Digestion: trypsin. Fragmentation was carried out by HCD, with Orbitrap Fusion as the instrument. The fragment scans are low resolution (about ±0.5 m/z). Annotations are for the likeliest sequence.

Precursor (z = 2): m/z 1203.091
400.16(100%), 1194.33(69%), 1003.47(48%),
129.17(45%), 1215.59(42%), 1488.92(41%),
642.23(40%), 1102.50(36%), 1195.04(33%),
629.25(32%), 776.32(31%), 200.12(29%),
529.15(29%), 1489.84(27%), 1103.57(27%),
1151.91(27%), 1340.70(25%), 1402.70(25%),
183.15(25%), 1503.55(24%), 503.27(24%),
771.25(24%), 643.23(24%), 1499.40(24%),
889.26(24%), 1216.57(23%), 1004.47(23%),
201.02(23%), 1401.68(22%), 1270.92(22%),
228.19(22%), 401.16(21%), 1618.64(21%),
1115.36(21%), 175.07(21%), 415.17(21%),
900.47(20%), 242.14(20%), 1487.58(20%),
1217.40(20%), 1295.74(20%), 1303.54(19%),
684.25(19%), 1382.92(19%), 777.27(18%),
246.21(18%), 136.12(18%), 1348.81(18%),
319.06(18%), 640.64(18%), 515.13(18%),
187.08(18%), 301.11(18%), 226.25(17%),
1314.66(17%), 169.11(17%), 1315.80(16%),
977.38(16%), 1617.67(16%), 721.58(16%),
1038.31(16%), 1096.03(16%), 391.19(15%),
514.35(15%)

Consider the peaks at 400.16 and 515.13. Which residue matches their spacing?
Measured gap 114.97 versus residue mass 115.03: a match to aspartate (D).

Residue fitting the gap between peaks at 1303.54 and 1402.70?
Spacing 99.16 -> valine (V), residue mass 99.07.

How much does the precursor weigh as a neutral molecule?
It is 2404.167 Da, since (m/z − 1.00728) × 2 gives that value.

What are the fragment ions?
y1 175.07; y3 400.16; y4 515.13; y5 629.25; y6 776.32; y8 1003.47; y9 1102.50; y10 1215.59; y12 1401.68; y13 1488.92; y14 1617.67; b2 228.19; b12 1303.54; b13 1402.70; b4-NH3 415.17; b5-NH3 529.15; b6-NH3 642.23; b7-NH3 771.25; b8-NH3 900.47; a2 200.12; y7 or a8 889.26; parent-H2O(2+) 1194.33; parent-NH3(2+) 1195.04; y3 M+1 401.16; y6 M+1 777.27; y9 M+1 1103.57; y10 M+1 1216.57; y13 M+1 1489.84

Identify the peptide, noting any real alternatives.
{"QVGFNLEESGELVNLFNDPQR": "firm"}

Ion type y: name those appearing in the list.
y1, y3, y4, y5, y6, y8, y9, y10, y12, y13 and y14.